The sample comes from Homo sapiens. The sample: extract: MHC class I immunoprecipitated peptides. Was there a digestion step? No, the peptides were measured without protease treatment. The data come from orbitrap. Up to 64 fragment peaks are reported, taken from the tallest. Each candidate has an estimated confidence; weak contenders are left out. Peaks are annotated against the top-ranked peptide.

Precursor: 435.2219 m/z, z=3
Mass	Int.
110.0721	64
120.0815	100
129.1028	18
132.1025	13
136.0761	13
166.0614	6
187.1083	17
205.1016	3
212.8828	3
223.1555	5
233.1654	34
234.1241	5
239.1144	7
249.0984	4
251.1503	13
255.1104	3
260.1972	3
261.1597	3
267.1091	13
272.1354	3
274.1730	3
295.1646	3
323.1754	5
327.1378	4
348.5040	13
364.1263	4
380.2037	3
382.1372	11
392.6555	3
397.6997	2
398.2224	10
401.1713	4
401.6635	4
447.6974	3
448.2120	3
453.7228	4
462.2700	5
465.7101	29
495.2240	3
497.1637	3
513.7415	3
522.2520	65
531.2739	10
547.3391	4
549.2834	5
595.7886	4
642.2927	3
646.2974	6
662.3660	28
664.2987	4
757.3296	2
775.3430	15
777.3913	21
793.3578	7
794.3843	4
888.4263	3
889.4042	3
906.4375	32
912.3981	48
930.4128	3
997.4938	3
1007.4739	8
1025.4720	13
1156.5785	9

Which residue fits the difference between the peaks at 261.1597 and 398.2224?
Spacing 137.0627 -> histidine (H), residue mass 137.0589.

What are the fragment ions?
imm. H (110.0721); imm. F (120.0815); y1 (132.1025); int. LH-CO (223.1555); a2 (233.1654); int. HE-CO (239.1144); int. HE-H2O (249.0984); int. LH (251.1503); y2 (260.1972); b2 (261.1597); int. HE (267.1091); int. DR (272.1354); y4^2 (274.1730); y5-NH3^2 (323.1754); y8^3 (348.5040); int. HED-H2O (364.1263); int. HED (382.1372); b3 (398.2224); b7-H2O^2 (448.2120); y7^2 (453.7228); int. LHED (495.2240); int. HEDD (497.1637); y8-NH3^2 (513.7415); y8^2 (522.2520); int. DRMK (531.2739); y4 (547.3391); b5 (642.2927); y5 (662.3660); y6 (777.3913); y7-H2O (888.4263); y7-NH3 (889.4042); y7 (906.4375); y9 (1156.5785)

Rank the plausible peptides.
FLHEDDRMKL
Certainty: 99%